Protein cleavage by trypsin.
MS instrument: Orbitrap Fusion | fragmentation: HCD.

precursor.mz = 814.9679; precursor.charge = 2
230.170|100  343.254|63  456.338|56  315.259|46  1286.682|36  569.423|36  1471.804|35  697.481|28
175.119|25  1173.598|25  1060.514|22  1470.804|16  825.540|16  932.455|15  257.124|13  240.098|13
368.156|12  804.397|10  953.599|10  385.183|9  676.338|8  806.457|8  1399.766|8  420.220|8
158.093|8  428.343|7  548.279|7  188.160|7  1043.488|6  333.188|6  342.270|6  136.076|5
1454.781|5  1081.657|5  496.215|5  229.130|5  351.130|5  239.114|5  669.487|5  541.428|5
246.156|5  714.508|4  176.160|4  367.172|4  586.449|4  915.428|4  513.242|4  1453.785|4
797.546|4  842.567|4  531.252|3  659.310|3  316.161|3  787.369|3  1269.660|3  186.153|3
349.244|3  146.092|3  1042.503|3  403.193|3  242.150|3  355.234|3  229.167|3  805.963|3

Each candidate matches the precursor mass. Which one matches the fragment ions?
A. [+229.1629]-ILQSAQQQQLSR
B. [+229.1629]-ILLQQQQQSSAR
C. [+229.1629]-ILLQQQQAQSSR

Option: B; peptide: [+229.1629]-ILLQQQQQSSAR. A count of matched b and y ions gives 5 for A, 18 for B and 15 for C.

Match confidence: confident, 99%
Interpreted peaks: 158.093 y1-NH3, 175.119 y1, 229.130 y2-NH3, 230.170 tag ion, 242.150 internal LQ, 246.156 y2, 257.124 internal QQ, 315.259 a1, 316.161 y3-NH3, 333.188 y3, 343.254 b1, 355.234 internal LLQ, 385.183 internal QQQ, 403.193 y4-NH3, 420.220 y4, 428.343 a2, 456.338 b2, 513.242 internal QQQQ, 531.252 y5-NH3, 541.428 a3, 548.279 y5, 569.423 b3, 659.310 y6-NH3, 669.487 a4, 676.338 y6, 697.481 b4, 787.369 y7-NH3, 797.546 a5, 804.397 y7, 805.963 prec-H2O++, 806.457 prec-NH3++, 825.540 b5, 915.428 y8-NH3, 932.455 y8, 953.599 b6, 1042.503 y9-H2O, 1043.488 y9-NH3, 1060.514 y9, 1081.657 b7, 1173.598 y10, 1269.660 y11-NH3, 1286.682 y11